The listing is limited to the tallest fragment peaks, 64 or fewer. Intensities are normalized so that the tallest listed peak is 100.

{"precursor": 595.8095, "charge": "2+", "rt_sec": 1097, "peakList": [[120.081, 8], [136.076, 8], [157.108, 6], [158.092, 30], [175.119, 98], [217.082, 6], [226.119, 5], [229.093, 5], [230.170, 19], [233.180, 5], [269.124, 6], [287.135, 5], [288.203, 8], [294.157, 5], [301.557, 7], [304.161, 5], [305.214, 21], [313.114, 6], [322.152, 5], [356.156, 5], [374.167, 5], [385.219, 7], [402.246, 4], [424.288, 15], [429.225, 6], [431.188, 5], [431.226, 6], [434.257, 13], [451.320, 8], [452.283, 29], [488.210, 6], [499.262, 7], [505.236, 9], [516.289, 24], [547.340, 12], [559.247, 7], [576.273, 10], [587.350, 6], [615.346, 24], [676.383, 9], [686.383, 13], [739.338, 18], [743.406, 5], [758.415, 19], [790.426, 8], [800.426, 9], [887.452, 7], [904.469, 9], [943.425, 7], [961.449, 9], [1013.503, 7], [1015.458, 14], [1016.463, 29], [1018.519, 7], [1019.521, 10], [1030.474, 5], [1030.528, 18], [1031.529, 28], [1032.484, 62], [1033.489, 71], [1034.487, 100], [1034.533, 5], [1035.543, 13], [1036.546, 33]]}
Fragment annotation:
- y1, 175.119
- y1-NH3, 158.092
- b1, 452.283
- b2, 615.346
- whole tag, 305.214
- y7, 739.338
- a1, 424.288
- b3, 686.383
- y6, 576.273
- y5, 505.236
- b5, 800.426
- immonium Y, 136.076
- immonium F, 120.081
- b6, 887.452
- y6-NH3, 559.247
- y5-NH3, 488.210
- y1-H2O, 157.108
- a2, 587.350
- b4, 743.406
- y2, 304.161
- y2-NH3, 287.135
- y4-NH3, 431.188
- y3-NH3, 374.167
Proposed peptides:
* (+304.21)-FYAGGSER (prob. 99%)
PTMs: a TMTpro tag on the N-terminus
Monoisotopic mass: 1189.6052 Da
Bond coverage: 7 of 7
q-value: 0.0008
Protein match: NSFL1 cofactor p47 (Nsfl1c, O35987)
Organism: Rattus norvegicus
Residues whose order the peaks leave open: none

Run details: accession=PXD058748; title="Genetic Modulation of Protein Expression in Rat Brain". The specimen is from Rattus norvegicus. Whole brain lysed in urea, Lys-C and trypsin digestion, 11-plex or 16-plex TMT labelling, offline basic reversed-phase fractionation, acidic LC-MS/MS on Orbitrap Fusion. The sample: material: whole brain. Digestion enzyme: trypsin. Run on Orbitrap Fusion, fragmented with HCD.